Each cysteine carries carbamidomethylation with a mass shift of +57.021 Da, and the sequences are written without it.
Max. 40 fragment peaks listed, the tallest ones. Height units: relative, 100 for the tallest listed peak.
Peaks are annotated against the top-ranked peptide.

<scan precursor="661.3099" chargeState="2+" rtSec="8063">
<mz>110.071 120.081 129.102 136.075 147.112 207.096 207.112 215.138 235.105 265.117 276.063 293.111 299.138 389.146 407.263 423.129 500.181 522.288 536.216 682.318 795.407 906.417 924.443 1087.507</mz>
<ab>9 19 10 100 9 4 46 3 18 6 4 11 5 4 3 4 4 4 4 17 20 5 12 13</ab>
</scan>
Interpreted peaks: [(120.081, "imm F"), (129.102, "y1-H2O"), (136.075, "imm Y"), (147.112, "y1"), (207.112, "a2"), (235.105, "b2"), (265.117, "int YE-CO"), (276.063, "int CD"), (293.111, "int YE"), (389.146, "int ICD"), (407.263, "y3"), (423.129, "int CDF"), (522.288, "y4"), (536.216, "int ICDF"), (682.318, "y5"), (795.407, "y6"), (924.443, "y7"), (1087.507, "y8")]
Peptide call: AYYEICDFLK, 0.99
PTMs: only the fixed ones; Chemical formula: C62H88N12O18S; Monoisotopic mass: 1320.6060 Da; Error: -0.6 ppm; Bond coverage: 7 of 9; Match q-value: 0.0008; Observed mass: 1320.605 Da; Termini: one end was not made by the enzyme

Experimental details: The peptides result from digestion with trypsin. These spectra were measured on Q Exactive Plus.